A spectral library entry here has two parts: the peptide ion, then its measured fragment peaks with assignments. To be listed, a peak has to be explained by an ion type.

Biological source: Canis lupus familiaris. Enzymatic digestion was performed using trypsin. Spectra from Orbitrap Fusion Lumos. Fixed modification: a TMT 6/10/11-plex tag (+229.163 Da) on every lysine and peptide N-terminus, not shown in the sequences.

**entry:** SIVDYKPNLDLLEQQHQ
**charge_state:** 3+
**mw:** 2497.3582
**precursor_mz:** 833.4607
          mass/charge    relative abundance            assignment
-----------------------------------------------------------------
             110.0713                    19            immonium H
             136.0754                    10            immonium Y
             147.0758                    11                    y1
             230.1698                    47               tag ion
             284.1350                    40                    y2
             430.2851                    16                    b2
             644.3820                    35                    b4
             915.5453                    33                b12^2+
             980.0606                    18                b13^2+
            1164.7021                    52                    b6
            1603.9100                   100                   b10
            1716.9955                    51                   b11
Certainty: 99%

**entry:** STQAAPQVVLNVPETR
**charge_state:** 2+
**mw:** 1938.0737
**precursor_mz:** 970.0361
          mass/charge    relative abundance            assignment
-----------------------------------------------------------------
             175.1187                    28                    y1
             226.1178                    22           PQ internal
             230.1696                    75               tag ion
             259.1386                    21                 y2-17
             276.1666                    39                    y2
             317.2025                    32                    b1
             325.1856                    19          PQV internal
             418.2497                    40                    b2
             424.2554                    18         PQVV internal
             502.2632                    46                    y4
             518.3135                    18                    a3
             546.3088                    64                    b3
             589.3497                    21                    a4
             617.3457                    96                    b4
             660.3883                    16                    a5
             688.3832                   100                    b5
             828.4621                    16                    y7
             913.4954                    26                    b7
            1251.7046                    65                   y11
            1322.7382                    18                   y12
            1393.7917                    19                   y13
Certainty: 90%